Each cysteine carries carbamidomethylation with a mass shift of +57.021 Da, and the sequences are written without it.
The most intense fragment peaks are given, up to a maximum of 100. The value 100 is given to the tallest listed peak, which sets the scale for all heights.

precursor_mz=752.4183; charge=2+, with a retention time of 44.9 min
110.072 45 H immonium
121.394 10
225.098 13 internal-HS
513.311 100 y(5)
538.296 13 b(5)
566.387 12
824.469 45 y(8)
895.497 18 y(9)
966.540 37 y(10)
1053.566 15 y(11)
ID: VTIHSAAPVDPAAVR, probability 0.90
Calculated mass: 1502.8205 Da
Explained intensity: 93%
Cleavages seen: 5 of 14
Neutral mass: 1502.822 Da

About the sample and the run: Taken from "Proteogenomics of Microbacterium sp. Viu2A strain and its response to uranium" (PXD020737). Species sampled: Microbacterium sp. Conditions of this sample: strain: Viu2A. Enzyme used for proteolysis: trypsin. What were the spectra measured on? Q Exactive HF.